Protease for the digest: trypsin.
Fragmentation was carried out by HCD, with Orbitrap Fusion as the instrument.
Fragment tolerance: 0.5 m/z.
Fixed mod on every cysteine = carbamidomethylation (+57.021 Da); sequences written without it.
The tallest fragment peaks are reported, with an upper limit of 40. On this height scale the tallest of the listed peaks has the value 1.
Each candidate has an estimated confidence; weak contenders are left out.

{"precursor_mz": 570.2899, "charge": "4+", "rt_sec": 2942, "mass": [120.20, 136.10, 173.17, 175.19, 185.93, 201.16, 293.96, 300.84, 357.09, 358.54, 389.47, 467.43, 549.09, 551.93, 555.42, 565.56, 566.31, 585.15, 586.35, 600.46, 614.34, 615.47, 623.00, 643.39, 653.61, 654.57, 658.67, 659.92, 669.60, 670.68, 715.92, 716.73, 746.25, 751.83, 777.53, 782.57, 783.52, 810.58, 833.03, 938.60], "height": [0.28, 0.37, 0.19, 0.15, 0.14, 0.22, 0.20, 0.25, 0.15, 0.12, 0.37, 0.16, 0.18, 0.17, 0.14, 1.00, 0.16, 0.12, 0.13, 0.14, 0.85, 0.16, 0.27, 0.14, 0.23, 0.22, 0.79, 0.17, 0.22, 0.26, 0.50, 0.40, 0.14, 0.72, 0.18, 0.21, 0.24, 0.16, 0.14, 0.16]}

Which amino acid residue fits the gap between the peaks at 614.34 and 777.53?
The step is 163.19; tyrosine (Y) has residue mass 163.06 and matches it.

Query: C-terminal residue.
Arginine [R].

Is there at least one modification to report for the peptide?
No, none to report.

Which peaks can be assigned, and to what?
175.19,y1 +R
600.46,y6
300.84,y6^2
810.58,y8 +PL
565.56,y10^2 +YR
623.00,y11^2 +D
658.67,y12^2 +A
715.92,y13^2 +D
751.83,y14^2 +A
833.03,y15^2 +Y
467.43,b5
614.34,b6 +F
777.53,b7 +Y
389.47,b7^2
783.52,b14^2
120.20,Imm-F
136.10,Imm-Y
615.47,b6 isotope

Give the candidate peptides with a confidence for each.
AARPAFYADADYRPLPAEGAR 0.99

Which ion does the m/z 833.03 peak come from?
For m/z 833.03, the assignment is y15^2: the last 15 residues (YADADYRPLPAEGAR), charge 2+.

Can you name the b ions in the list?
b5, b6, b7 and b14.

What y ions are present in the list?
y1, y6, y8, y10, y11, y12, y13, y14 and y15.